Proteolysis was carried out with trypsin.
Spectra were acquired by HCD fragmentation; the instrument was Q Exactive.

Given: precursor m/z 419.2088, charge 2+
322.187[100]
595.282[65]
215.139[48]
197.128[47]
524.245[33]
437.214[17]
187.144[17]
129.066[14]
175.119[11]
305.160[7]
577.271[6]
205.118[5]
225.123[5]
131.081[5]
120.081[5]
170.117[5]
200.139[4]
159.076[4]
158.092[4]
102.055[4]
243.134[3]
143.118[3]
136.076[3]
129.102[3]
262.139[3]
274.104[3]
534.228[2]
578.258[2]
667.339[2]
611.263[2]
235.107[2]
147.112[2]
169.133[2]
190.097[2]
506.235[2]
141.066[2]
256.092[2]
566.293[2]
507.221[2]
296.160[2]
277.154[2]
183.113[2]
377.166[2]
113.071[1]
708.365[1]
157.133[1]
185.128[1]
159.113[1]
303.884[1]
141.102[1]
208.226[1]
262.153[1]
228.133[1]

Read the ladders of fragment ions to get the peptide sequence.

The 2+ precursor ion, m/z 419.2088, has neutral mass 836.403 Da.

y series read C-terminus first; origin at water plus a proton (19.018):
y1 175.119: +156.101 = R
y2 322.187: +147.068 = F
y3 437.214: +115.027 = D
y4 524.245: +87.031 = S
y5 595.282: +71.037 = A
y6 708.365: +113.083 = L/I
Beyond the last y ion, up to the whole peptide (MH+): 129.05 = E

This spectrum was matched to EIASDFR, which has a computed mass of 836.403 Da. Note that the steps do not separate L from I.

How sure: 0.99
Fragment matches:
- 175.12: y1
- 322.19: y2
- 437.21: y3
- 524.25: y4
- 595.28: y5
- 708.37: y6
- 243.13: b2
- 158.09: y1-NH3
- 305.16: y2-NH3
- 506.24: y4-H2O
- 507.22: y4-NH3
- 577.27: y5-H2O
- 578.26: y5-NH3
- 225.12: b2-H2O
- 296.16: b3-H2O
- 102.06: a1
- 215.14: a2
- 131.08: internal AS-CO
- 141.07: internal AS-H2O
- 157.13: internal IA-CO
- 159.08: internal AS
- 185.13: internal IA
- 256.09: internal ASD-H2O
- 274.10: internal ASD
- 120.08: imm(F)